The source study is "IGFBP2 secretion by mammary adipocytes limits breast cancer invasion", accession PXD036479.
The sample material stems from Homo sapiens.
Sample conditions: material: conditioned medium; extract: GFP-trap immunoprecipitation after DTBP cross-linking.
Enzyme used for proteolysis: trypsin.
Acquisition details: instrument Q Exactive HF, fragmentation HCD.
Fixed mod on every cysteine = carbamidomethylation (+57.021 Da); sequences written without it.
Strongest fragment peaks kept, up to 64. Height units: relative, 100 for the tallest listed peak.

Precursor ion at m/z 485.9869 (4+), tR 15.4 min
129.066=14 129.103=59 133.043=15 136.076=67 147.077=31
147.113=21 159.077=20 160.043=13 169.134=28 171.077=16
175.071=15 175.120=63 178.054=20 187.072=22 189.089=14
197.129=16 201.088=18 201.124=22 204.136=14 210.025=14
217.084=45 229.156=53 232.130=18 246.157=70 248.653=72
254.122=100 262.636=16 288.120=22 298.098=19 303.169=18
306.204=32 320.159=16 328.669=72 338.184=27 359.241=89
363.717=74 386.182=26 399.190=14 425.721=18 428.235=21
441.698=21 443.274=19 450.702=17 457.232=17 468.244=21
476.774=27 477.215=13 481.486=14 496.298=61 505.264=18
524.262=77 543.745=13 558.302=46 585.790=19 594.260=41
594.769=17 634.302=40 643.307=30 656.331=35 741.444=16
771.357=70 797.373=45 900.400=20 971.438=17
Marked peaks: {"175.120": "y1+", "246.157": "y2+", "359.241": "y3+", "496.298": "y4+", "248.653": "y4++", "656.331": "y5+", "328.669": "y5++", "771.357": "y6+", "386.182": "y6++", "900.400": "y7+", "450.702": "y7++", "971.438": "y8+", "594.260": "y10++", "457.232": "y16++++", "558.302": "b5+", "428.235": "b8++", "585.790": "b11++", "643.307": "b12++", "320.159": "y5-NH3++", "441.698": "y7-H2O++", "477.215": "y8-H2O++", "634.302": "b12-H2O++", "481.486": "prec-H2O++++", "159.077": "int GT", "169.134": "int PV-CO", "187.072": "int DA", "189.089": "int TD-CO", "197.129": "int PV", "201.088": "int AE", "201.124": "int VT", "217.084": "int TD", "288.120": "int TDA", "298.098": "int CH", "443.274": "int GTRK", "133.043": "imm(C(cam))"}
Best hit: DGTRKPVTDAEN(deam)CHLAR
Certainty: confident
PTMs: deamidation on N12; Calculated monoisotopic mass: 1939.9170 Da; Backbone bonds with an ion: 12 of 16; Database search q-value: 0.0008; Order not shown by the fragments: G2-K5, P6-V7